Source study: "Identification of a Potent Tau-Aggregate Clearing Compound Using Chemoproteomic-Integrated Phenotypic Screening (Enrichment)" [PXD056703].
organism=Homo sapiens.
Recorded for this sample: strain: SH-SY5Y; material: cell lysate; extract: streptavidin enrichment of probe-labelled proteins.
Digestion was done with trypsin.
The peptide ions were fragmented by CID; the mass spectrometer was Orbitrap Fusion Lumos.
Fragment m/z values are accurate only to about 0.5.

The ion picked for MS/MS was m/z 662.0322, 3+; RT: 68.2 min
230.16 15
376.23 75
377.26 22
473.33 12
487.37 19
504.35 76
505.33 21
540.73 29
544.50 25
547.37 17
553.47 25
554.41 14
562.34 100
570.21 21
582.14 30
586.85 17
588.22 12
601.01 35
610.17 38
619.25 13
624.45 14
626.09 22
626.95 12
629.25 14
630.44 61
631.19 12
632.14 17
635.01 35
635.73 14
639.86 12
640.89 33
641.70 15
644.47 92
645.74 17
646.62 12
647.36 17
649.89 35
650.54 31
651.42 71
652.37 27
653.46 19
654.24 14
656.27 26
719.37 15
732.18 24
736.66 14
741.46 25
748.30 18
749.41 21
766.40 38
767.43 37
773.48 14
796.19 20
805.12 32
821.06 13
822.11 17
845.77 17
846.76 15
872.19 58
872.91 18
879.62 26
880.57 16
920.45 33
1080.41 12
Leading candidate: LQTM(+15.99)K(+229.16)EELDFQK(+229.16)
Estimated confidence: 99%
Modified residues: oxidation on M4, a TMT 6/10/11-plex tag on K5 and a TMT 6/10/11-plex tag on K12
Molecular formula: C82[13C]8H148N18[15N]2O27S
Monoisotopic mass: 1983.0753 Da
Mass error: -0.2 ppm
Bond coverage: 6 of 11
Measured neutral mass: 1983.075 Da
Order taken from the database: L1-Q2, T3-E7
Peaks accounted for:
504.35 y2+
376.23 y1+
651.42 y3+
872.19 y10++
610.17 b8++
766.40 y4+
601.01 b8-H2O++
805.12 b11++
652.37 y3+ M+1
656.27 p-H2O+++
879.62 y5+
553.47 b7++
377.26 y1+ M+1
505.33 y2+ M+1
749.41 y4-NH3+
487.37 y2-NH3+
880.57 y5+ M+1